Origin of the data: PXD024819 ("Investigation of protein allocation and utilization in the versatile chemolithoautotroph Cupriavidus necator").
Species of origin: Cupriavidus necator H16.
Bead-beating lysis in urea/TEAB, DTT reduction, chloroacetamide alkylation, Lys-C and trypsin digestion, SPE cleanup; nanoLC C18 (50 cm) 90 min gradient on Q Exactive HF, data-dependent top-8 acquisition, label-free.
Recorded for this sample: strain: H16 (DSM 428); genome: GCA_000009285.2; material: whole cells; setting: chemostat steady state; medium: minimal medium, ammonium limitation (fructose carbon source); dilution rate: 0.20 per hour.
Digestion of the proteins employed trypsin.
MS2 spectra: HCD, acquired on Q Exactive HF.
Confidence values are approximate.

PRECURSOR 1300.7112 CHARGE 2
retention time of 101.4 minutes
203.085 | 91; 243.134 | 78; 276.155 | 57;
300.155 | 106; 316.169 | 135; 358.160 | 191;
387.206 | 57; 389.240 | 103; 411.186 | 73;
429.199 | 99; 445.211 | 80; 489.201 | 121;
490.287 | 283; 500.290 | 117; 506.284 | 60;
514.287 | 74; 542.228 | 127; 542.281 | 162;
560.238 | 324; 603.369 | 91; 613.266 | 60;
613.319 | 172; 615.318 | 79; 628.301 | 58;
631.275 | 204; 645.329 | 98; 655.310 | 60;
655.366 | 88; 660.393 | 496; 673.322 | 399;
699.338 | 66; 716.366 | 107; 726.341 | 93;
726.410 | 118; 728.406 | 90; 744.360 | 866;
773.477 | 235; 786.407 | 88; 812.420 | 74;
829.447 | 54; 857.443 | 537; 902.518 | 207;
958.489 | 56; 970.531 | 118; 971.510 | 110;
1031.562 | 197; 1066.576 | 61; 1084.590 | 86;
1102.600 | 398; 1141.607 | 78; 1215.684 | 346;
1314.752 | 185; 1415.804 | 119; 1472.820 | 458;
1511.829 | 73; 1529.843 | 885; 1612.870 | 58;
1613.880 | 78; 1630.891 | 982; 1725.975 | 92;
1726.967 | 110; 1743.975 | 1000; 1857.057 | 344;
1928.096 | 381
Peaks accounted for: 276.155 y2 +EK; 389.240 y3 +L; 490.287 y4 +T; 603.369 y5 +L; 660.393 y6 +G; 773.477 y7 +I; 902.518 y8 +E; 1031.562 y9 +E; 1102.600 y10 +A; 1215.684 y11 +I; 1314.752 y12 +V; 1415.804 y13 +T; 1472.820 y14 +G; 1529.843 y15 +G; 1630.891 y16 +T; 1743.975 y17 +L; 1857.057 y18 +I; 1928.096 y19 +A; 203.085 b2 +AM; 316.169 b3 +L; 445.211 b4 +E; 560.238 b5 +D; 673.322 b6 +I; 744.360 b7 +A; 857.443 b8 +I; 970.531 b9 +L; 1084.590 y10-H2O; 728.406 y14-NH3^2; 1511.829 y15-H2O; 1612.870 y16-H2O; 1725.975 y17-H2O; 542.228 b5-H2O; 655.310 b6-H2O; 645.329 a6; 716.366 a7; 829.447 a8; 243.134 internal LE; 300.155 internal DIA; 358.160 internal LED; 429.199 internal EDIA; 489.201 internal MLED; 1613.880 y16-H2O+i; 1726.967 y17-H2O+i
Proposed sequence: AMLEDIAILTGGTVIAEEIGLTLEK 0.99
PTMs: none; Error: +1.9 ppm; Protein match: Chaperonin GroEL (groEL, Q0KDR7)